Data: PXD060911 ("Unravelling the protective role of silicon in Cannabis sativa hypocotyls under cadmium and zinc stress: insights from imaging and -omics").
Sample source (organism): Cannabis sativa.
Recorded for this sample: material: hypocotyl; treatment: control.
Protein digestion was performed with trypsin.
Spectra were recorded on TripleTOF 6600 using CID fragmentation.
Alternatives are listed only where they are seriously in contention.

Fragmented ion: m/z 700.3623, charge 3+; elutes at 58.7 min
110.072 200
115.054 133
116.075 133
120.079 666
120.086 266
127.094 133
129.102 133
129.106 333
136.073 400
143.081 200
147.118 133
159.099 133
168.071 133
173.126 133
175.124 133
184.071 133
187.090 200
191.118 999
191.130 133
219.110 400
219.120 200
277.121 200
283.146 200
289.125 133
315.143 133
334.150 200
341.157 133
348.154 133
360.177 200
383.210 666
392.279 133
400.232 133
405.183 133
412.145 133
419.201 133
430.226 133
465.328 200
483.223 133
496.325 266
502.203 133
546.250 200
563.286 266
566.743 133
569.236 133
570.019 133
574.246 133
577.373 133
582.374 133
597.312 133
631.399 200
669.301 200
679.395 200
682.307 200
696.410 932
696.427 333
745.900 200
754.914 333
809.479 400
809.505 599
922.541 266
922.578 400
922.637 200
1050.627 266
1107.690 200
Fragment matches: 175.124 = y1, 383.210 = y3, 696.410 = y6, 809.505 = y7, 922.578 = y8, 1050.627 = y9, 1107.690 = y10, 754.914 = y14 2+, 219.110 = b2, 348.154 = b3, 405.183 = b4, 679.395 = y6-NH3, 745.900 = y14-H2O 2+, 191.118 = a2, 277.121 = internal FE, 110.072 = immonium H, 120.079 = immonium F
Matches:
1. AFEGWGTNEGQIISILAHR | confident
Elemental formula: C94H143N27O28; Calculated monoisotopic mass: 2098.0596 Da; Matched intensity: 44%; Bonds covered: 11 of 18; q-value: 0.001; From protein: Annexin (F8388_020175, A0A7J6HZ01); Position in protein: 23-41; Organism: Cannabis sativa